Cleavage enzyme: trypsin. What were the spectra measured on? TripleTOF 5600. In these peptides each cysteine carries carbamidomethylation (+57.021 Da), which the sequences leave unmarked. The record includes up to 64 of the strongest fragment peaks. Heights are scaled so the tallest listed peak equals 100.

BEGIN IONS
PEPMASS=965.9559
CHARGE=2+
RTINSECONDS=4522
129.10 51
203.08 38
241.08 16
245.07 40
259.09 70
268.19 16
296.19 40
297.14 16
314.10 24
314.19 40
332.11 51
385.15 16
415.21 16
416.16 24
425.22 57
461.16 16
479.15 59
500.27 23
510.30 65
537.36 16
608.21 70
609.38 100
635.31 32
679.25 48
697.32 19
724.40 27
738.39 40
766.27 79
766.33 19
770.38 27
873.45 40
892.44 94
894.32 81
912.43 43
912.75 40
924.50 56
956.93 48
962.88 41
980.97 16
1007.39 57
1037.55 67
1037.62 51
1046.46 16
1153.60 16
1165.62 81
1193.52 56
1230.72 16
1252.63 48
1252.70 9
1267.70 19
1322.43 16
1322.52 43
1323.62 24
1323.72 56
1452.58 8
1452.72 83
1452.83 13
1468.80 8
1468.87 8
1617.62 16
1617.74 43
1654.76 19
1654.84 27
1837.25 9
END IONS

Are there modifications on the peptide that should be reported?
No, nothing to report.

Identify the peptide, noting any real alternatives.
NAKPVVEWLQSAESDEE [99%]

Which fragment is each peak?
609.38 b6; 892.44 b16 2+; 1452.72 b13; 1165.62 b10; 894.32 y8; 766.27 y7; 259.09 y2-H2O; 608.21 y5; 510.30 b5; 479.15 y4; 924.50 b8; 1193.52 y10; 1323.72 b12; 332.11 int. ESD; 679.25 y6; 1322.52 y11; 1617.74 y14; 724.40 int. PVVEWL; 461.16 y4-H2O

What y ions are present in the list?
y4, y5, y6, y7, y8, y10, y11 and y14.